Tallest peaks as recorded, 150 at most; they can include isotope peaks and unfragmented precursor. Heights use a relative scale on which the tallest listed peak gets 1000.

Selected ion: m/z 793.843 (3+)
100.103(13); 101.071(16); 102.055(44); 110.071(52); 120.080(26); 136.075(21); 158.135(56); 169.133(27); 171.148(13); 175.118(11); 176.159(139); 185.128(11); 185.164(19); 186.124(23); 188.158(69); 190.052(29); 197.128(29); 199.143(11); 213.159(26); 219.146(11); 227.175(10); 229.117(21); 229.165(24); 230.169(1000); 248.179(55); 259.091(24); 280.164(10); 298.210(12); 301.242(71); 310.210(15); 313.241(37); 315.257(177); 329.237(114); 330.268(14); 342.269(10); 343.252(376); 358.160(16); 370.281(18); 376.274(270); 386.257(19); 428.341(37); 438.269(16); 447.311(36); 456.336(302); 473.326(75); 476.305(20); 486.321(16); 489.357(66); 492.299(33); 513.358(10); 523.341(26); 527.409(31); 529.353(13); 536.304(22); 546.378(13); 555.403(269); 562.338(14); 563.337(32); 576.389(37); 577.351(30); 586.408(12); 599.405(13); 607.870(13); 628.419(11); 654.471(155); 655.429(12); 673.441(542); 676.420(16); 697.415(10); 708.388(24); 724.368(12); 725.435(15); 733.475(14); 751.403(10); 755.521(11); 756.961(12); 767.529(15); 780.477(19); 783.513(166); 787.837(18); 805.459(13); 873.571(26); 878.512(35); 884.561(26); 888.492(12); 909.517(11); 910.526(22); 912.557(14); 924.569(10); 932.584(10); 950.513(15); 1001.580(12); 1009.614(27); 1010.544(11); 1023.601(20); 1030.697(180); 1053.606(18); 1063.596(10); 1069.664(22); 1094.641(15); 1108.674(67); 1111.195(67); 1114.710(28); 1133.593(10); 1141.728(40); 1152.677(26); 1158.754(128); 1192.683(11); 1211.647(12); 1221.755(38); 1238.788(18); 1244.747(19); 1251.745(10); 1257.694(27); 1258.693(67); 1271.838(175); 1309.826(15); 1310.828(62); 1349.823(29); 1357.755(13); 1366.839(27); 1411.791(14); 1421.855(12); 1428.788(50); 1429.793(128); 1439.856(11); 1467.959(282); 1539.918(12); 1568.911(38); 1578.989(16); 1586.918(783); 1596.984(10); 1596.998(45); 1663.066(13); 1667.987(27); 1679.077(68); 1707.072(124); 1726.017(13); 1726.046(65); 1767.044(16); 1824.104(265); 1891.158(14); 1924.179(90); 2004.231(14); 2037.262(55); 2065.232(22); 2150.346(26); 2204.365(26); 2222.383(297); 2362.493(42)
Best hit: (+229.16)-LLVVEEPVLQK(+229.16)PSIK(+229.16) (confident, 99%)
Mods: a TMT 6/10/11-plex tag on the N-terminus, a TMT 6/10/11-plex tag on K11 and a TMT 6/10/11-plex tag on K15
Elemental formula: C103[13C]12H198N21[15N]3O28
Monoisotopic mass: 2378.5121 Da
Intensity explained: 58%
Protein match: Uncharacterized protein (NEMVEDRAFT_v1g244285, A7SCF1)
Location: 16-30
Taxon: Nematostella vectensis
Neutral mass: 2378.507 Da
Order not shown by the fragments: none
Matched peaks: intact tag (230.169); y4 (673.441); b1 (343.252); b2 (456.336); y9 (1467.959); y1 (376.274); b3 (555.403); y5 (1030.697); a1 (315.257); y7 (1271.838); b5 (783.513); b4 (654.471); y6 (1158.754); b11 (1707.072); y13 (1924.179); a11 (1679.077); b8 (1108.674); y2 (489.357); y11 (1726.046); y14 (2037.262); y10 (1596.998); imm. E (102.055); y6-NH3 (1141.728); b9 (1221.755); a2 (428.341); y3 (576.389); a3 (527.409); internal PV (197.128); b10 (1349.823); internal PV-CO (169.133); b7 (1009.614); internal LV (213.159); a6 (884.561); internal EE (259.091); internal VE (229.117); internal LV-CO (185.164); precursor-H2O+++ (787.837); internal VEE (358.160); internal QK(+229.16) (486.321); internal PVLQ (438.269); y10-H2O (1578.989); imm. Q (101.071); internal PVL (310.210); b14 (2004.231); b6 (912.557); b13 (1891.158); internal VV-CO (171.148); internal LQK(+229.16) (599.405); y4-H2O (655.429); a5 (755.521); internal VV (199.143)

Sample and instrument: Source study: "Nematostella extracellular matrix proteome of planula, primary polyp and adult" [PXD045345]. The analysed material came from Nematostella vectensis. Sample details: material: decellularized mesoglea (extracellular matrix). Peptides were produced with trypsin as the protease. What were the spectra measured on? Q Exactive.